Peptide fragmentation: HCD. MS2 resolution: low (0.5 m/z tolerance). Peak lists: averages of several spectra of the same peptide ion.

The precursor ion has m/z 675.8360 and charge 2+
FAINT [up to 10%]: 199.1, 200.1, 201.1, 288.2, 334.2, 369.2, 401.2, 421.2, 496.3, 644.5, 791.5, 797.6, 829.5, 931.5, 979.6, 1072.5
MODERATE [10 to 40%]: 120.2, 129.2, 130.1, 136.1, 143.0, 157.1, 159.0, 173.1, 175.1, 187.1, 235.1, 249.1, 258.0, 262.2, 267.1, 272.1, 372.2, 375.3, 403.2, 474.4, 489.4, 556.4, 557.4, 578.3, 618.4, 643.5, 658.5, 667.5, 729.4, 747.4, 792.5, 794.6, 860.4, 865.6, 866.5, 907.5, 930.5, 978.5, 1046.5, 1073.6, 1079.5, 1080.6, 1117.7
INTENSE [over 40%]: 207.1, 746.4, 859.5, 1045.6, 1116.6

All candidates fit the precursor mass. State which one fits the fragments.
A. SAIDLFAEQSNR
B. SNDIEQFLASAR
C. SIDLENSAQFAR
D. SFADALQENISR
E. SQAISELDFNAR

Answer: D
Matched b and y ions: 4 for A, 2 for B, 2 for C, 12 for D and 2 for E.

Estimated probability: 99%
Marked peaks:
120.2 immonium F
157.1 y1-H2O
175.1 y1
207.1 a2
235.1 b2
262.2 y2
288.2 b3-H2O
375.3 y3
403.2 b4-H2O
421.2 b4
489.4 y4
618.4 y5
729.4 y6-NH3
746.4 y6
747.4 y6 isotope
859.5 y7
860.4 y7 isotope
930.5 y8
931.5 y8 isotope
1045.6 y9
1046.5 y9 isotope
1072.5 b10-NH3
1116.6 y10
1117.7 y10 isotope